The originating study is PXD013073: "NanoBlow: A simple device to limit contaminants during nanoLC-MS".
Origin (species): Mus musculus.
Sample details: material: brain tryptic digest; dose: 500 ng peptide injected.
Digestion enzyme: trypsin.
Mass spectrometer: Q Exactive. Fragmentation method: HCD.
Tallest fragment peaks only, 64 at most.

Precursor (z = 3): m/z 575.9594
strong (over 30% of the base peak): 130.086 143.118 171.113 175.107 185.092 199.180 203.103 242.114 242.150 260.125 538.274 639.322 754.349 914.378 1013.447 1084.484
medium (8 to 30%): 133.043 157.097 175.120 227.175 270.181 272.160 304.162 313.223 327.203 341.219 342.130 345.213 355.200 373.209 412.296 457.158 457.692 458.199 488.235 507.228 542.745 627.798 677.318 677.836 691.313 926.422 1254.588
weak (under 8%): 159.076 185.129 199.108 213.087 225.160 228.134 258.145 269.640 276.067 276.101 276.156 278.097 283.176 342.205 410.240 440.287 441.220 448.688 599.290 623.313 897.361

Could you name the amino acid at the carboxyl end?
R (arginine).

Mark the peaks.
- 175.120: y1 +R
- 304.162: y2 +E
- 441.220: y3 +H
- 538.274: y4 +P
- 269.640: y4^2
- 639.322: y5 +T
- 754.349: y6 +D
- 914.378: y7 +C(+57.02)
- 457.692: y7^2
- 1013.447: y8 +V
- 507.228: y8^2
- 1084.484: y9 +A
- 542.745: y9^2
- 599.290: y10^2 +L
- 1254.588: y11 +G
- 627.798: y11^2
- 203.103: b2 +TT
- 260.125: b3 +G
- 373.209: b4 +L
- 897.361: y7-NH3
- 448.688: y7-H2O^2
- 185.092: b2-H2O
- 242.114: b3-H2O
- 355.200: b4-H2O
- 175.107: a2
- 345.213: a4
- 143.118: internal GL-CO
- 157.097: internal VG
- 159.076: internal TG
- 171.113: internal GL
- 185.129: internal LA
- 199.108: internal TP
- 242.150: internal GLA
- 270.181: internal GLV
- 272.160: internal TGL
- 276.067: internal C(+57.02)D
- 327.203: internal GLVG
- 341.219: internal VGLA
- 133.043: imm(C(cam))

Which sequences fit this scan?
* TTGLVGLAVC(+57.02)DTPHER, probability 0.99